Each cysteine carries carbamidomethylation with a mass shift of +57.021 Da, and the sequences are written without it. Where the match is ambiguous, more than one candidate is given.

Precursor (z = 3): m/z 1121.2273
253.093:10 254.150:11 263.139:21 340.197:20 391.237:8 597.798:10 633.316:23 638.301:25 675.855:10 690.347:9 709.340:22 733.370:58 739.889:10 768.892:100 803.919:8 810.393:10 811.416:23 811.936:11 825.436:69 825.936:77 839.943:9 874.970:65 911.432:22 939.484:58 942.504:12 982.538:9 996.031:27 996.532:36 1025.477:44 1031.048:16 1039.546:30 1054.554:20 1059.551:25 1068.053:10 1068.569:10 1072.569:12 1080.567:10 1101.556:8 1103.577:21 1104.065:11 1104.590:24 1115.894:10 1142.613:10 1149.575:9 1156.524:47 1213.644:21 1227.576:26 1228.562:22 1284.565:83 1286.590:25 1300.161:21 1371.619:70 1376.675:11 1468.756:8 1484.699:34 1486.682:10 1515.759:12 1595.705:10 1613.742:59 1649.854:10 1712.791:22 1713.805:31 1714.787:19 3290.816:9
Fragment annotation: 391.237 is y3 +LMK; 638.301 is y5 +CS; 709.340 is y6 +A; 810.393 is y7 +T; 911.432 is y8 +T; 1025.477 is y9 +N; 1156.524 is y10 +M; 1227.576 is y11 +A; 1284.565 is y12 +G; 1371.619 is y13 +S; 1484.699 is y14 +L; 1613.742 is y15 +E; 1712.791 is y16 +V; 1142.613 is b11; 1213.644 is b12 +A; 675.855 is b13^2 +H; 733.370 is b14^2 +D; 768.892 is b15^2 +A; 1649.854 is b16 +L; 825.436 is b16^2; 874.970 is b17^2 +V; 939.484 is b18^2 +E; 996.031 is b19^2 +L; 1039.546 is b20^2 +S; 1068.053 is b21^2 +G; 1103.577 is b22^2 +A; 1595.705 is y15-18; 254.150 is b3-18; 1054.554 is b10-17; 1031.048 is b20-17^2; 1059.551 is b21-17^2; 253.093 is int. HD; 340.197 is int. PNK; 825.936 is b16^2+i; 996.532 is b19^2+i; 1713.805 is y16+i
Best match: VTAPNKFEALAAHDALVELSGAMNTTACSLMK
Reliability: confident, 99%
Not ruled out: -
Modifications: only the fixed ones | Chemical formula: C144H237N39O47S3 | Theoretical neutral mass: 3360.6516 Da | Precursor mass error: +2.5 ppm | Neutral mass: 3360.660 Da | Order not fixed by the main ion series: V1-A11, C28-S29, L30-K32

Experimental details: organism=Homo sapiens. The sample: strain: LoVo. These are HCD spectra.